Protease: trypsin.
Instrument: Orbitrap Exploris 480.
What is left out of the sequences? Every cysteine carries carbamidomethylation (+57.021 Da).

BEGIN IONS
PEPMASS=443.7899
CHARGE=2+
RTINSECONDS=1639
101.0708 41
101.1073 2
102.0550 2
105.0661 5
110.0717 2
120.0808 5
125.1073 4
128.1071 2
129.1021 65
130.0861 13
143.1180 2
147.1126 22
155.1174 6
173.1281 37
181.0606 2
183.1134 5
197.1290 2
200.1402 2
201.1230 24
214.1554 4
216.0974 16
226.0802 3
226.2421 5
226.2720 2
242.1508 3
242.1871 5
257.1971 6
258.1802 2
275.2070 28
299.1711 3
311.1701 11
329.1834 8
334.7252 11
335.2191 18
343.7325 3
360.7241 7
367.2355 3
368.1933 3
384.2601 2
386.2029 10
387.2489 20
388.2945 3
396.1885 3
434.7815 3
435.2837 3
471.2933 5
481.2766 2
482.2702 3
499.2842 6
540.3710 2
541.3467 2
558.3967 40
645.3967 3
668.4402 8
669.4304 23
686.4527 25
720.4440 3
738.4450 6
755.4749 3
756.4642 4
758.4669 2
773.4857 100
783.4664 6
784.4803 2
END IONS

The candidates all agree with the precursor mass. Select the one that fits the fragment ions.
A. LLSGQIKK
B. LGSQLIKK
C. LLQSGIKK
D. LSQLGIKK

The answer is LSQLGIKK, option D. Looking at matched b and y ions, we get 6 for A, 7 for B, 6 for C and 11 for D.

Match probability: 95%
Ions assigned:
m/z 101.0708: immonium Q
m/z 101.1073: immonium K
m/z 129.1021: y1-H2O
m/z 130.0861: y1-NH3
m/z 147.1126: y1
m/z 173.1281: a2
m/z 183.1134: b2-H2O
m/z 201.1230: b2
m/z 214.1554: internal-QL-CO
m/z 216.0974: internal-SQ
m/z 242.1508: internal-QL
m/z 242.1871: internal-IK
m/z 257.1971: y2-H2O
m/z 258.1802: y2-NH3
m/z 275.2070: y2
m/z 299.1711: internal-QLG
m/z 311.1701: b3-H2O
m/z 329.1834: b3
m/z 335.2191: y6-NH3++
m/z 343.7325: y6++
m/z 386.2029: internal-SQLG
m/z 387.2489: y7++
m/z 388.2945: y3
m/z 434.7815: p-H2O++
m/z 435.2837: p-NH3++
m/z 471.2933: a5
m/z 481.2766: b5-H2O
m/z 482.2702: b5-NH3
m/z 499.2842: b5
m/z 558.3967: y5
m/z 669.4304: y6-NH3
m/z 686.4527: y6
m/z 755.4749: y7-H2O
m/z 756.4642: y7-NH3
m/z 773.4857: y7